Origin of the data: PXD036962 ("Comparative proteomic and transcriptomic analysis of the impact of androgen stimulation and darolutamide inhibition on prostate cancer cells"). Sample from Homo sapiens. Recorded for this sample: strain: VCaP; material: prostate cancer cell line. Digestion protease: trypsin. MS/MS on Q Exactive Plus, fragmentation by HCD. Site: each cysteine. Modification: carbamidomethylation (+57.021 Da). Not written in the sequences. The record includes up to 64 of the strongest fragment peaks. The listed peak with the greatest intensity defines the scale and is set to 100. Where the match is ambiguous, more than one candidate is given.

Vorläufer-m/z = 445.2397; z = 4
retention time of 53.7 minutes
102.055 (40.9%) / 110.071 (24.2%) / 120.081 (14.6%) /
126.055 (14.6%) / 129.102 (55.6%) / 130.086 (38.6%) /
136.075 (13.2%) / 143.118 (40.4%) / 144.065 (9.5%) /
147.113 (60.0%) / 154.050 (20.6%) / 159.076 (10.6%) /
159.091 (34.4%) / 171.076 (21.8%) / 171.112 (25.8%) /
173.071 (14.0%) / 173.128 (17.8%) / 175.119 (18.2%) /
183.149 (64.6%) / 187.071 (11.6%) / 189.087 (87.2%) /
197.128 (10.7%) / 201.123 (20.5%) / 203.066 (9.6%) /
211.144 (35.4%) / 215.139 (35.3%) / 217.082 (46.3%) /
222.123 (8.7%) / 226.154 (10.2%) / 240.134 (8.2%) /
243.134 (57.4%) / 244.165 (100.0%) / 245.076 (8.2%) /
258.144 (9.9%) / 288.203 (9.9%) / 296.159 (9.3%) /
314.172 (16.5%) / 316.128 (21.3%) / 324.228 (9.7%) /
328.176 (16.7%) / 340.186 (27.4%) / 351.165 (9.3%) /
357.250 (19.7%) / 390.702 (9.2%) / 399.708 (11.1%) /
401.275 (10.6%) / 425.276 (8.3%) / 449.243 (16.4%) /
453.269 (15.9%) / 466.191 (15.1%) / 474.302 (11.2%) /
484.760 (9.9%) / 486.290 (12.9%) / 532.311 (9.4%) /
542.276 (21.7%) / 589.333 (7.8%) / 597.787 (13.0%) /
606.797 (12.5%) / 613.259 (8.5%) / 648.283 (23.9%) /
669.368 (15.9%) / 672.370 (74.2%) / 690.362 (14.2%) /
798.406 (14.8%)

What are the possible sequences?
LEPIIEDAVEHEQKK, 99%

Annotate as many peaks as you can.
102.06	imm E
110.07	imm H
129.10	y(1)-H2O
130.09	y(1)-NH3
147.11	y(1)
215.14	a(2)
243.13	b(2)
258.14	y(4)-NH3^2+
324.23	internal PII
340.19	b(3)
390.70	y(6)-H2O^2+
399.71	y(6)^2+
425.28	a(4)
449.24	y(7)^2+
453.27	b(4)
484.76	y(8)^2+
532.31	y(4)
542.28	y(9)^2+
597.79	y(10)-H2O^2+
606.80	y(10)^2+
669.37	y(5)
798.41	y(6)

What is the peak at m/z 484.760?
The peak at m/z 484.760 belongs to y(8)^2+, i.e. the last 8 residues (AVEHEQKK), charge 2+.

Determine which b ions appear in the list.
b2, b3 and b4.

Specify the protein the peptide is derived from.
Upstream-binding protein 1 (UBP1, Q9NZI7), residues 276 to 290.

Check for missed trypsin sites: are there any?
1, after K14.